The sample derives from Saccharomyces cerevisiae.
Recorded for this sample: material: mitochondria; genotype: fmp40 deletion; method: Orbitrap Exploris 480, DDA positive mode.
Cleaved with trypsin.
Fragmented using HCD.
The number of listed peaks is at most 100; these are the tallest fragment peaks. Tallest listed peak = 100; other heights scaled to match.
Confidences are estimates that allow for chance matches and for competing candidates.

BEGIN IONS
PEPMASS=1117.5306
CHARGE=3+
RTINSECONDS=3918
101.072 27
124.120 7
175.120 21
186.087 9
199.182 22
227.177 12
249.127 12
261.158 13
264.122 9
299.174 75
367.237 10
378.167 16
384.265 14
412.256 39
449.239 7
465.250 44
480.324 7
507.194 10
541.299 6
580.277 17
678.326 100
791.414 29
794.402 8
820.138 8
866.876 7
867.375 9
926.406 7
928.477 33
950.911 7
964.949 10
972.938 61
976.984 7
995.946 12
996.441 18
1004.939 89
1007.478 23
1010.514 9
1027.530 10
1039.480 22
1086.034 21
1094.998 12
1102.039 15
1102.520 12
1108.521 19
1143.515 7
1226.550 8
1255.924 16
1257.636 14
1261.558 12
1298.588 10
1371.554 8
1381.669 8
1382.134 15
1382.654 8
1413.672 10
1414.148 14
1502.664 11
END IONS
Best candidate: LGQLITEFDQQPEENGM(ox)FTEVHLPNYER
Estimated confidence: 90%
Modified residues: oxidation on M17; Precursor mass error: +4.1 ppm; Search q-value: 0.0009; Protein: Nuclear control of ATPase protein 2 (NCA2, Q12374); Position in protein: 248-275; Taxon: Saccharomyces cerevisiae; Measured neutral mass: 3349.570 Da; Residues the ladder does not order: L1-Q3, I5-E7, F8-Q11, P12-F18, T19-E20, P24-E27
Peak identities:
101.072	imm. Q
175.120	y(1)
299.174	b(3)
378.167	int TEF
384.265	a(4)
412.256	b(4)
678.326	y(5)
791.414	y(6)
928.477	y(7)
1007.478	y(17)-CH4SO^2+
1010.514	y(8)-NH3
1027.530	y(8)
1039.480	y(17)^2+
1094.998	y(18)-NH3^2+
1257.636	y(10)
1298.588	y(21)^2+